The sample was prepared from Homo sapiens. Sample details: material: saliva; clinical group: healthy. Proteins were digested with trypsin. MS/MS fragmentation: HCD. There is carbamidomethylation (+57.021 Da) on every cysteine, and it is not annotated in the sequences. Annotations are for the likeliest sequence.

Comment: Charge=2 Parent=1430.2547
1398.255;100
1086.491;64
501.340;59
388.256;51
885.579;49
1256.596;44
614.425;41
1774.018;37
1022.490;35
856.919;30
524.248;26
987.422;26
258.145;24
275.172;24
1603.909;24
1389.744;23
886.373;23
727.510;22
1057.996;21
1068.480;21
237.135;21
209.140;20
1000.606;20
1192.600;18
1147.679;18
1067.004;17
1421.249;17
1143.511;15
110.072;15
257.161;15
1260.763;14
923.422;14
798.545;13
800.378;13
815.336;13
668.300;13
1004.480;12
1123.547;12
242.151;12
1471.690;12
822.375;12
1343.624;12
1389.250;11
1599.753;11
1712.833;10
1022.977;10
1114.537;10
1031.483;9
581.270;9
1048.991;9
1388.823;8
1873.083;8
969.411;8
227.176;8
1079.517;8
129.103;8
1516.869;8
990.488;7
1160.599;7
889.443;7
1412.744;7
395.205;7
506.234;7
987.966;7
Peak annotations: y2 +QK at 275.172 | y3 +L at 388.256 | y4 +L at 501.340 | y5 +L at 614.425 | y6 +L at 727.510 | y7 +A at 798.545 | y8 +S at 885.579 | y9 +D at 1000.606 | y10 +F at 1147.679 | y11 +L at 1260.763 | y12 +Q at 1388.823 | y13 +Q at 1516.869 | y14 +S at 1603.909 | y16 +GL at 1774.018 | y17 +V at 1873.083 | b2 +HV at 237.135 | b4 +GT at 395.205 | b5 +E at 524.248 | b6 +G at 581.270 | b7 +S at 668.300 | b8 +M[Oxidation] at 815.336 | b9 +A at 886.373 | b10 +T at 987.422 | b11 +V at 1086.491 | b12 +G at 1143.511 | b13 +L at 1256.596 | b14 +S at 1343.624 | b15 +Q at 1471.690 | b16 +Q at 1599.753 | b16^2 at 800.378 | b17 +L at 1712.833 | b17^2 at 856.919 | b19^2 +FD at 987.966 | b20^2 +S at 1031.483 | b21^2 +A at 1067.004 | b22^2 +L at 1123.547 | y1-H2O at 129.103 | y2-H2O at 257.161 | y2-NH3 at 258.145 | b5-H2O at 506.234 | b9-CH4SO at 822.375 | b10-CH4SO at 923.422 | b10-H2O at 969.411 | b11-CH4SO at 1022.490 | b11-H2O at 1068.480 | b12-CH4SO at 1079.517 | b13-CH4SO at 1192.600 | b20-NH3^2 at 1022.977 | b21-H2O^2 at 1057.996 | b22-H2O^2 at 1114.537 | a2 at 209.140 | p-CH4SO^2 at 1398.255 | p-H2O^2 at 1421.249 | int. LL at 227.176 | int. QL at 242.151 | imm H at 110.072
Best candidate: HVGTEGSM[Oxidation]ATVGLSQQLFDSALLLLQK
Probability correct: 0.99
Could also be: none
Modified residues: oxidation on M8; Theoretical neutral mass: 2858.4848 Da; Precursor mass error: +3.5 ppm; Backbone bonds with an ion: 23 of 26; Protein: BPI fold-containing family B member 2 (BPIFB2, Q8N4F0); Taxon: Homo sapiens; Residues whose order the peaks leave open: H1-V2, G3-T4, Q26-K27